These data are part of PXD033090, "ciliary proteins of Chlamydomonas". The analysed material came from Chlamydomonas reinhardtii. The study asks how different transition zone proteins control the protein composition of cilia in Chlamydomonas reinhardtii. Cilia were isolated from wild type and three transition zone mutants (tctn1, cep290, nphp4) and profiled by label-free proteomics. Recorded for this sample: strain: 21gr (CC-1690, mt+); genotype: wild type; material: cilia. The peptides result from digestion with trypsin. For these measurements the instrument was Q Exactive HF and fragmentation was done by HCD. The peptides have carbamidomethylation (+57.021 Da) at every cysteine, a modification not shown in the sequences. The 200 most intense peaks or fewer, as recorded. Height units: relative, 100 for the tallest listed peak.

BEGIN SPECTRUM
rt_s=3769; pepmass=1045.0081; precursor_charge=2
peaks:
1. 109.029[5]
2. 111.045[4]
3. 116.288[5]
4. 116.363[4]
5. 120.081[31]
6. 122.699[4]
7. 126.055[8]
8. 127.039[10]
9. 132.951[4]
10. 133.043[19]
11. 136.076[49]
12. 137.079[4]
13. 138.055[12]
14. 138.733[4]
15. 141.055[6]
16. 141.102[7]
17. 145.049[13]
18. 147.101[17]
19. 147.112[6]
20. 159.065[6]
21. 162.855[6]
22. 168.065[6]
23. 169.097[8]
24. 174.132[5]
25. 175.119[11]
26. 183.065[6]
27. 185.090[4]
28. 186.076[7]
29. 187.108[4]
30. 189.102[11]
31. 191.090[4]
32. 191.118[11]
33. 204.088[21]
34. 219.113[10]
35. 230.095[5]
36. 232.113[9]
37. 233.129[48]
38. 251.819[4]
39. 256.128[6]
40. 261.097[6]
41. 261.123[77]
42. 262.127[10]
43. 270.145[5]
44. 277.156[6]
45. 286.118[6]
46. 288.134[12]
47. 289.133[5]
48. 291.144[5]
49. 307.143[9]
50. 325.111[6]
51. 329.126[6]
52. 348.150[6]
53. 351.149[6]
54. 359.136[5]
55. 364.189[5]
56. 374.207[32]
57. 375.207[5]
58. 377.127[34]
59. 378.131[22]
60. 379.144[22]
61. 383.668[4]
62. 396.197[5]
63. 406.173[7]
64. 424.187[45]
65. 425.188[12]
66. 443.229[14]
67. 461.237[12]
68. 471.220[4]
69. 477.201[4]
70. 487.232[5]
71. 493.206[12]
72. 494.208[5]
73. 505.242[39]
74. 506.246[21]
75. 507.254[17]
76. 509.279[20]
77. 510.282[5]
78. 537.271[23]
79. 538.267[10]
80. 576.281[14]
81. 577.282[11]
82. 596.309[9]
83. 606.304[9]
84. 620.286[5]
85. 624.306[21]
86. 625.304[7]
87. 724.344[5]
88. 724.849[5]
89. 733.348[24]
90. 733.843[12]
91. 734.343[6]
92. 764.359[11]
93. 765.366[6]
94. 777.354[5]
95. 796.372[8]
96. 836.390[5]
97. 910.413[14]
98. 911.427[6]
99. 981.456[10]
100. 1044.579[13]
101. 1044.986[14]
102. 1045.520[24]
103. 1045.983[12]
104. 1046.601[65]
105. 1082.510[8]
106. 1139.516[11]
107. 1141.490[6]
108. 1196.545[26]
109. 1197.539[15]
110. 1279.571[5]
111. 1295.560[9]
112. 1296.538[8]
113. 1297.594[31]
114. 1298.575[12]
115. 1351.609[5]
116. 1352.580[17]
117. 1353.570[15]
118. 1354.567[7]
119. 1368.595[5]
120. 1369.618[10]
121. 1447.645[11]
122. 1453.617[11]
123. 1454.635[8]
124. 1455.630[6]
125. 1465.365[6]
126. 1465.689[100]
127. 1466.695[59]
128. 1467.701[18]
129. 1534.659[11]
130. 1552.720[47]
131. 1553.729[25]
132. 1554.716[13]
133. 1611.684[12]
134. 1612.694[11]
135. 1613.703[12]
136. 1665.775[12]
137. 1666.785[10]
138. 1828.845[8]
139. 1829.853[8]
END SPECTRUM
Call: YPYLSPATGGTAGGGTSTSTSR
Confidence: 90%
Chemical formula: C88H137N25O34
Error: +12.3 ppm
Backbone bonds with an ion: 12 of 21
Source protein: EF-hand domain-containing protein (CHLRE_05g242200v5, A0A2K3DSF6)
Residues whose order the peaks leave open: Y1-P2, P6-A7, G15-S21
Annotation: y17 (1465.69), b2 (261.12), y17 13C (1466.70), imm. Y (136.08), a2 (233.13), y18 (1552.72), b3 (424.19), int PYL (374.21), y15 (1297.59), y14 (1196.55), y18 13C (1553.73), y17 2+ (733.35), b4 (537.27), b5 (624.31), y17 13C2 (1467.70), y14 13C (1197.54), y10 (910.41), y19 (1665.78), b3 13C (425.19), int PYLS (461.24), y13 (1139.52), y1 (175.12), y11 (981.46), y19 13C (1666.79), b2 13C (262.13), a5 (596.31), y8 (796.37), y20 13C (1829.85), int PA (169.10), y20 (1828.85), y12 (1082.51), int PA-CO (141.10), b5 13C (625.30), b3-H2O (406.17), int YL (277.16), int SPA (256.13), y15-H2O (1279.57), y17-H2O 2+ 13C (724.85), y17-H2O 2+ (724.34), int YLS (364.19), y16-NH3 (1351.61), int PAT (270.15), int PYL 13C (375.21), a3 (396.20), int SP (185.09), imm. Y 13C (137.08)